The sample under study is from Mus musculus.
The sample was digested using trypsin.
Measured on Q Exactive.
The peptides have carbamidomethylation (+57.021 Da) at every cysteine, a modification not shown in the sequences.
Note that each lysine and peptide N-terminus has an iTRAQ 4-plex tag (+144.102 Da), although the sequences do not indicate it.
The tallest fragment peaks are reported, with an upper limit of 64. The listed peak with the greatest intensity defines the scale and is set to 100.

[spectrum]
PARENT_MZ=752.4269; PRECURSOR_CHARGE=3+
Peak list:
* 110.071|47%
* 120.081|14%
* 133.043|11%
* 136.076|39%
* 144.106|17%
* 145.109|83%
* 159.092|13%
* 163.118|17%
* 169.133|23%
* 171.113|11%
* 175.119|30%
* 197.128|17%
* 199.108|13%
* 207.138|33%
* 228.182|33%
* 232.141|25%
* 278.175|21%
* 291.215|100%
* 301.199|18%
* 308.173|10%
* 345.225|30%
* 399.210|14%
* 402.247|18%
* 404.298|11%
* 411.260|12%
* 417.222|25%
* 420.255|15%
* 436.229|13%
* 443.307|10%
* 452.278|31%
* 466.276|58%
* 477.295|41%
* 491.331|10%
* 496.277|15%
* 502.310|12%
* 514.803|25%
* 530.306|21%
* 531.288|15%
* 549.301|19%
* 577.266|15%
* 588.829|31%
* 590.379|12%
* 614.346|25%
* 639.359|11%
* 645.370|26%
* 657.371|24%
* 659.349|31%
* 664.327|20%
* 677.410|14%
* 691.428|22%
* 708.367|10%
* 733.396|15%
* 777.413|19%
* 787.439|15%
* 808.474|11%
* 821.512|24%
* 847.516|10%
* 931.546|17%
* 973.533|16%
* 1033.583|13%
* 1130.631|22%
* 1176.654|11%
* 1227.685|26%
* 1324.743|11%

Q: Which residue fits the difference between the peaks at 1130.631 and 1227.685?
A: That is a gap of 97.054, so it matches proline (P) (residue mass 97.053).

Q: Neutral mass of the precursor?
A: 2254.259 Da, which is the difference m/z − 1.00728 multiplied by 3.

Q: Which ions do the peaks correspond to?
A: 145.109 cleaved tag; 159.092 immonium W; 291.215 y1; 399.210 b4-H2O; 417.222 b4; 466.276 b7²⁺; 477.295 y2; 502.310 a5; 514.803 b8²⁺; 530.306 b5; 590.379 y3; 614.346 y10²⁺; 659.349 b6; 691.428 y4; 733.396 b13²⁺; 847.516 y6; 931.546 b7; 1033.583 y8; 1130.631 y9; 1227.685 y10; 1324.743 y11

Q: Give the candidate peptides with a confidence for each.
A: GGGTLEKPPPGEGVTLWK
Estimated confidence: almost certain
Other possibilities: none

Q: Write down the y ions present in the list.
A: y1, y2, y3, y4, y6, y8, y9, y10 and y11.

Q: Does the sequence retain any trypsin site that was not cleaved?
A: None present.

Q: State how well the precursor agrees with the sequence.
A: Calculation gives m/z 752.4302, hence an error of -4.3 ppm.

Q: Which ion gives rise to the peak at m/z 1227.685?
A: It is y10 at m/z 1227.685: the last 10 residues (PPGEGVTLWK), charge 1+.